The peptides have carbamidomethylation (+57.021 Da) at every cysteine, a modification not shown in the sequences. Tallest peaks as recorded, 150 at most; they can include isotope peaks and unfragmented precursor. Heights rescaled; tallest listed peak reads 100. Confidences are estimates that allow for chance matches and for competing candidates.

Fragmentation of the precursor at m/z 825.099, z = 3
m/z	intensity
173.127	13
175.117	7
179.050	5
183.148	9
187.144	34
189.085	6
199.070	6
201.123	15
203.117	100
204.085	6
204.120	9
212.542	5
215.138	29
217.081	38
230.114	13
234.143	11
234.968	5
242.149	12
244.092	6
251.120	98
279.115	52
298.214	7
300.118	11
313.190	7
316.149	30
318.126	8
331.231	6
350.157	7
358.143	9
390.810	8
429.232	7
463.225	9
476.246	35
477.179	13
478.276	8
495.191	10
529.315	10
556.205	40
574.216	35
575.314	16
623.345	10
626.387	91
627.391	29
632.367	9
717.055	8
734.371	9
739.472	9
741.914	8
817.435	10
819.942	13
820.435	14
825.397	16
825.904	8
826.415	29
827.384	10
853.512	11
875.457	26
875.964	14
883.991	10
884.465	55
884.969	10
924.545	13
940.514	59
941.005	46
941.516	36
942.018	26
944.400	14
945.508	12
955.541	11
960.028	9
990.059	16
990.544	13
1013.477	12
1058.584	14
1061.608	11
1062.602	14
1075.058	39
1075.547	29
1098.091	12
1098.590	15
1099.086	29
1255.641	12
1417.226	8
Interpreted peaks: {"331.23": "y3", "626.39": "y6", "739.47": "y7", "853.51": "y8", "924.55": "y9", "1061.61": "y10", "819.94": "y15²⁺", "940.51": "y17²⁺", "990.06": "y18²⁺", "1098.09": "y20²⁺", "279.12": "b2", "495.19": "b4", "201.12": "y2-NH3", "875.46": "y16-NH3²⁺", "477.18": "b4-H2O", "251.12": "a2", "316.15": "int(SEV)", "429.23": "int(SEVI)", "476.25": "int(IQAY)", "627.39": "y6 M+1", "875.96": "y16-NH3²⁺ M+1", "1098.59": "y20²⁺ M+1", "1099.09": "y20²⁺ M+2"}
Proposed sequence: FMSEVIQAYETLHANLPPTLAK, 99%
Theoretical neutral mass: 2472.2723 Da; Bonds covered: 10 of 21; Source protein: Symplekin (SYMPK, Q92797); Order not shown by the fragments: F1-M2, S3-E4, I6-Q7, A8-L12, P17-T19, L20-K22

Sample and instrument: The analysed material came from Homo sapiens. Experimental condition: strain: K562; treatment: none (nuclear proteome); extract: nuclear extract, FASP digest; method: label-free, SAX fractionation; fraction: SAX pH 3. The spectra were recorded with HCD fragmentation.